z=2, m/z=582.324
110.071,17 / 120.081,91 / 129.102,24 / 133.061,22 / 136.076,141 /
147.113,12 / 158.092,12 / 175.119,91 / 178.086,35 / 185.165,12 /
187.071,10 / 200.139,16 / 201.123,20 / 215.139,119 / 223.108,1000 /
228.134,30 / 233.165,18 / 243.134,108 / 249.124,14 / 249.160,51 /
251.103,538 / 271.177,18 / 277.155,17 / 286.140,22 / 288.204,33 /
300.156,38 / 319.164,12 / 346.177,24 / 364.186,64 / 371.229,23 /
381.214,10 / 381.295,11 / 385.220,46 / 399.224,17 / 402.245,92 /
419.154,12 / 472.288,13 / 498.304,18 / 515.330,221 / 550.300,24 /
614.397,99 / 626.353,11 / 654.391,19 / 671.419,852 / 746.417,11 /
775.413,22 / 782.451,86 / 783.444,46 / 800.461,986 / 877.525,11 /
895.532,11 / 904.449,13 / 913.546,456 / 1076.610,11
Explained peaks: 136.076 [imm Y]; 158.092 [y1-NH3]; 175.119 [y1]; 187.071 [internal-EG]; 200.139 [internal-IN-CO]; 215.139 [internal-IE-CO]; 223.108 [a2]; 228.134 [internal-IN]; 243.134 [internal-IE]; 249.160 [internal-YI-CO]; 251.103 [b2]; 271.177 [y2-NH3]; 277.155 [internal-YI]; 286.140 [internal-EGV]; 288.204 [y2]; 300.156 [internal-IEG]; 346.177 [b3-H2O]; 364.186 [b3]; 385.220 [y3-NH3]; 399.224 [internal-IEGV]; 402.245 [y3]; 498.304 [y4-NH3]; 515.330 [y4]; 614.397 [y5]; 654.391 [y6-NH3]; 671.419 [y6]; 782.451 [y7-H2O]; 800.461 [y7]; 895.532 [y8-H2O]; 913.546 [y8]; 1076.610 [y9]
Leading candidate: SYIEGVINLR
Match probability: 99%
Other candidates: nothing close
Chemical formula: C52H86N14O16
Monoisotopic mass: 1162.6346 Da
Share of listed intensity explained: 92%
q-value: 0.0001
Species: Dehalobacter restrictus
Measured neutral mass: 1162.633 Da

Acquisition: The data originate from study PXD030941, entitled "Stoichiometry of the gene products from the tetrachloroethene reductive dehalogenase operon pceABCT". Biological source: Dehalobacter restrictus. Protease used: trypsin. Measured on Orbitrap Exploris 480 (HCD).